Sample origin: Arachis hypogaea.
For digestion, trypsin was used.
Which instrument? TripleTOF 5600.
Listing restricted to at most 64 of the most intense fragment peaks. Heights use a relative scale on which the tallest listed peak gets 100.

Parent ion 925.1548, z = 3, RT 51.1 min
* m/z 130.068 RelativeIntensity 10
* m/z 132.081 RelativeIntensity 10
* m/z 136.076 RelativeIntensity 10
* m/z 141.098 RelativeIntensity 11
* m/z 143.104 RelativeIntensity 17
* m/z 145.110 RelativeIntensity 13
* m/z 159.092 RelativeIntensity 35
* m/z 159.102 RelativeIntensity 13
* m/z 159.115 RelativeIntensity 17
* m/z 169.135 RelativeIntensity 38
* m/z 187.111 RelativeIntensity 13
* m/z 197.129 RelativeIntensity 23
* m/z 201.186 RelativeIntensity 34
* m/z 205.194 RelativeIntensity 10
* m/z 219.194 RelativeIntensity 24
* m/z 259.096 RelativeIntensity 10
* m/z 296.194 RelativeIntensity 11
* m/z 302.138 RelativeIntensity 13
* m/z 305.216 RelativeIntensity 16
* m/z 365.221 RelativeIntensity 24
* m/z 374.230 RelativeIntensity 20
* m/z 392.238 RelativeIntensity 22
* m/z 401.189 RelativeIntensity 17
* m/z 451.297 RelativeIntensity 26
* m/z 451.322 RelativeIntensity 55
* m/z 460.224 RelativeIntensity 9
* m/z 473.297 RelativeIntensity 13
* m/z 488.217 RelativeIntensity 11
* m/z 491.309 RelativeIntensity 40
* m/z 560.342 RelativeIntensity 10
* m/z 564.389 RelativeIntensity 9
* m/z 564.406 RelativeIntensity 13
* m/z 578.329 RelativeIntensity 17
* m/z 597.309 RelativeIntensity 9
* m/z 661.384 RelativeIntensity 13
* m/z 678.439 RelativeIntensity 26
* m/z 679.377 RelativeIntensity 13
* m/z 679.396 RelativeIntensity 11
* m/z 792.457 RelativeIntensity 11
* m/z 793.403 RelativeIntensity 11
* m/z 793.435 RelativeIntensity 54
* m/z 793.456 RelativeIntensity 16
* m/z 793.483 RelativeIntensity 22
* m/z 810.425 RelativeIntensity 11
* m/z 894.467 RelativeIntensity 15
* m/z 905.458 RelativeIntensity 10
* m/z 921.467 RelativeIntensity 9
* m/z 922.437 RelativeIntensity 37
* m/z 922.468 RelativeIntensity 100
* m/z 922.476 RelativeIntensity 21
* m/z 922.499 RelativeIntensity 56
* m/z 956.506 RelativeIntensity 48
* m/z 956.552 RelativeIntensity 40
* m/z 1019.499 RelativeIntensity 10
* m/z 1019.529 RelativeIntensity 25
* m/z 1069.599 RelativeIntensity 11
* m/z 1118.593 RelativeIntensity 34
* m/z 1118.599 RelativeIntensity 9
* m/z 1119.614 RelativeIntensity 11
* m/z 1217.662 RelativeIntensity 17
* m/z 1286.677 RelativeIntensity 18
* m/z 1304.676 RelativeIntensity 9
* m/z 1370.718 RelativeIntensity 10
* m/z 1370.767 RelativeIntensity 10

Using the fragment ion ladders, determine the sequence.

Precursor record: m/z 925.1548 | charge 3+ | neutral mass 2772.443 Da.

The y ions, taken from the C-terminus, build up from water plus a proton (19.018):
y1 451.322: +432.304 = K(+304.21)
y2 564.406: +113.084 = L/I
y3 678.439: +114.033 = N
y4 793.483: +115.044 = D
y5 956.552: +163.069 = Y
Remaining mass between the last y ion and MH+: 1816.90 = a gap of unknown composition

We read the b series from the N-terminus, starting from a proton (1.007):
b1 392.238: +391.231 = S with the terminal +304.21
b2 491.309: +99.071 = V
b4 679.396: +188.087 = a gap consistent with S + T
b5 793.435: +114.039 = N
b6 922.476: +129.041 = E
b7 1019.529: +97.053 = P
b8 1118.599: +99.070 = V
b9 1217.662: +99.063 = V
b10 1304.676: +87.014 = S

Joining the ladders at b 1304.676 and y 956.552: 513.23 = a gap of unknown composition

These singly charged ions give only part of the sequence: [+304.2054]-SV{188.087}NEPVVS{513.23}YDNLK[+304.2054]. L is written for L/I.

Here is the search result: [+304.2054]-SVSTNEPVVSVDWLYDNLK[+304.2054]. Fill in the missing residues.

ST weighs 188.080, for the gap of 188.087.
VDWL weighs 513.259, for the gap of 513.23.
The whole peptide comes to 2772.480 Da, against 2772.443 measured.

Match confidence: very high
Peak labels: 451.32 -> y1 | 793.44 -> b5 | 491.31 -> b2 | 956.55 -> y5 | 159.09 -> imm(W) | 678.44 -> y3 | 1019.53 -> b7 | 392.24 -> b1 | 793.48 -> y4 | 922.48 -> b6 | 1286.68 -> b10-H2O | 1217.66 -> b9 | 564.41 -> y2 | 473.30 -> b2-H2O | 661.38 -> b4-H2O | 1069.60 -> y6 | 488.22 -> int(SVDW) | 679.40 -> b4 | 296.19 -> int(PVV) | 1370.72 -> y8 | 136.08 -> imm(Y) | 560.34 -> b3-H2O | 905.46 -> b6-NH3 | 1304.68 -> b10 | 1118.60 -> b8